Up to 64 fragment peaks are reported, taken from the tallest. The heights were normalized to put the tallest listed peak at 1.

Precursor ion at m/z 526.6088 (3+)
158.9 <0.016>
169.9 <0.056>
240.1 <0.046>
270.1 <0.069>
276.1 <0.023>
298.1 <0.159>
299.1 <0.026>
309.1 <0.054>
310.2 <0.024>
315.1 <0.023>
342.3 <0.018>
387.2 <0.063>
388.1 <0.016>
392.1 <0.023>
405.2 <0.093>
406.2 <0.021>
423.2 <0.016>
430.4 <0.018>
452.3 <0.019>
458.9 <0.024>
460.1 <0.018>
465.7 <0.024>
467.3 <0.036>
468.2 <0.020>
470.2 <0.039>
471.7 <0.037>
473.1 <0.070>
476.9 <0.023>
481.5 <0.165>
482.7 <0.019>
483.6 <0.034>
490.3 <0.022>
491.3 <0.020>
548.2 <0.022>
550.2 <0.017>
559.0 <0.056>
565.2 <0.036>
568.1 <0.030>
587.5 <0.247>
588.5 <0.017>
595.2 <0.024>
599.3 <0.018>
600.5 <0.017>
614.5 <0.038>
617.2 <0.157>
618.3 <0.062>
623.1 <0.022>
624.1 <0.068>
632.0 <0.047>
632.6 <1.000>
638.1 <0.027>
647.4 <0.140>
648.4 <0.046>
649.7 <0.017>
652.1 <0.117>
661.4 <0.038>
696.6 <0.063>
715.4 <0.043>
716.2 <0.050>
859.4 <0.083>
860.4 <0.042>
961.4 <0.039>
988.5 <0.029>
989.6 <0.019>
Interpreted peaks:
* 276.1 = y2+
* 405.2 = y3+
* 617.2 = y5+
* 632.6 = y10++
* 696.6 = y11++
* 315.1 = b2+
* 715.4 = b5+
* 961.4 = b7+
* 481.5 = b7++
* 587.5 = b9++
* 652.1 = b10++
* 387.2 = y3-H2O+
* 298.1 = b2-NH3+
* 388.1 = y3-H2O+ 13C
* 406.2 = y3+ 13C
* 618.3 = y5+ 13C
Potential peptides: {"WKPRFFVPDEKE": "99%"}
Modifications: none
Precursor mass error: +0.5 ppm
Cleavages seen: 6 of 11
From protein: Oxysterol-binding protein-like protein 1 (obp1, O94512)
Neutral mass: 1576.805 Da

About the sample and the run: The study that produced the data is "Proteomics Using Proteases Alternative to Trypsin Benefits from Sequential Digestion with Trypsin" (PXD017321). The material is from Schizosaccharomyces pombe OY26. Sample details: strain: oy26; material: whole cell lysate; extract: in-gel digest with GluC. For digestion, Glu-C was used. Acquisition: CID on LTQ Orbitrap Elite. Fragment masses are of low resolution, good to about 0.5 m/z.